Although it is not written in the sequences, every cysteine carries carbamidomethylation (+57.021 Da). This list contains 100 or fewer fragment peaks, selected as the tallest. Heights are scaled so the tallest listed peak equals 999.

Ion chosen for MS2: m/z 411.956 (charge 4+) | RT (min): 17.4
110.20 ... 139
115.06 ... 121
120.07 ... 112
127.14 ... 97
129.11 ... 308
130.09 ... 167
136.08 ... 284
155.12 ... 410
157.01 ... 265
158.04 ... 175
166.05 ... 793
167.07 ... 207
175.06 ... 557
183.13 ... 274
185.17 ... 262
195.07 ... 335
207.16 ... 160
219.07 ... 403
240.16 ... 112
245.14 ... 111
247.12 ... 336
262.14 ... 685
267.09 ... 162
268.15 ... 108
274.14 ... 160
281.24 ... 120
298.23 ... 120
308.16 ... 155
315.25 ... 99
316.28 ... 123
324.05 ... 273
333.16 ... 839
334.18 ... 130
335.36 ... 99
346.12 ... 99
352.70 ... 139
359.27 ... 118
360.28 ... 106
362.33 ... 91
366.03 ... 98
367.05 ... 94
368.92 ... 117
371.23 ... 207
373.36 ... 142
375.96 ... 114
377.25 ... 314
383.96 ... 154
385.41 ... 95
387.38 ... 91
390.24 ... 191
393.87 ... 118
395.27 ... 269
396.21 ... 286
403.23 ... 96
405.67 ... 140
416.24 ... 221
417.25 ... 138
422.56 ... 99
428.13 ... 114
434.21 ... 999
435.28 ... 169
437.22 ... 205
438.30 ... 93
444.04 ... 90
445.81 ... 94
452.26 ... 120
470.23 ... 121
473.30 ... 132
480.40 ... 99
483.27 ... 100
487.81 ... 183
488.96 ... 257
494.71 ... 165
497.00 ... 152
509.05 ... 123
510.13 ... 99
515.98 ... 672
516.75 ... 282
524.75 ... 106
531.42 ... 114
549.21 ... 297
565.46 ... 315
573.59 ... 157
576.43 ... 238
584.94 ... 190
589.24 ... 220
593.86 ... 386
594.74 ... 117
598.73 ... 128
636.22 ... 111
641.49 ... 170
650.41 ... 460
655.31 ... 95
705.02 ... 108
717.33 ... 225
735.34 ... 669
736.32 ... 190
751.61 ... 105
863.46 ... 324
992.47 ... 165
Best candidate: VM[Oxidation]VLGHEKGEDTASR (prob. 99%)
Modified residues: oxidation on M2 | Elemental formula: C67H113N21O25S | Calculated monoisotopic mass: 1643.7937 Da | Matched intensity: 40% | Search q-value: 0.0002 | Protein: Acetyl-coenzyme A carboxylase carboxyl transferase subunit alpha (accA, A0A7Y7URC0) | Protein positions: 110-124 | Neutral mass: 1643.795 Da | Stretches of unproven order: G9-E10
Assigned peaks: y1 (175.06); y2 (262.14); y3 (333.16); y4 (434.21); y5 (549.21); y7 (735.34); y8 (863.46); y9 (992.47); y9++ (497.00); y10++ (565.46); y10+++ (377.25); y11++ (593.86); y12++ (650.41); y14+++ (515.98); b2 (247.12); b3 (346.12); y2-NH3 (245.14); y4-H2O (416.24); a2 (219.07); imm. H (110.20); y4 13C (435.28); y7 13C (736.32)

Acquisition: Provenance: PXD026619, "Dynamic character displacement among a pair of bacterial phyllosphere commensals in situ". The study's record names Rhizobium sp. Leaf68 and Sphingomonas sp. Leaf257. The protease used was trypsin. Precursors were fragmented using HCD; instrument: Orbitrap Fusion. MS2 resolution: low (0.5 m/z tolerance).